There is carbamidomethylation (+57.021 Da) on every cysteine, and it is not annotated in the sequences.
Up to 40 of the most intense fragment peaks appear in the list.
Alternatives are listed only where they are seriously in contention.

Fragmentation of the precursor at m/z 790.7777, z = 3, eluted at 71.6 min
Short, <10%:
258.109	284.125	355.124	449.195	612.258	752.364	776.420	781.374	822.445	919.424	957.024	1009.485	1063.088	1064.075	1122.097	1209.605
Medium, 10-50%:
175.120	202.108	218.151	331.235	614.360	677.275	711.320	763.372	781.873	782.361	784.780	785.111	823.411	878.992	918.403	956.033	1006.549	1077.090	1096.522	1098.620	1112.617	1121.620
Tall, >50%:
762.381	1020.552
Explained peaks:
m/z 218.15: y2 +AK
m/z 331.24: y3 +L
m/z 614.36: y6 +PGE
m/z 822.45: b15++
m/z 878.99: b16++ +L
m/z 956.03: b18++ +PG
m/z 1020.55: b19++ +E
m/z 1077.09: b20++ +L
m/z 1112.62: b21++ +A
m/z 784.78: p-H2O+++
m/z 785.11: p-NH3+++
m/z 284.13: int PGE
Peptide call: ATLSSREVQTAVRLMLPGELAK (fairly high, 90%)
Chemical formula: C102H180N30O32S; Calculated monoisotopic mass: 2369.3101 Da; Error: +0.5 ppm; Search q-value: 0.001; Neutral mass: 2369.311 Da

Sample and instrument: Sample origin: Ectocarpus siliculosus. Sample details: strain: Ec32; material: histones from isolated nuclei; extract: acid-extracted histones, SDS-PAGE gel band, protease digest. Protein digestion was performed with trypsin. The instrument was Q Exactive HF-X, and the fragmentation method was HCD.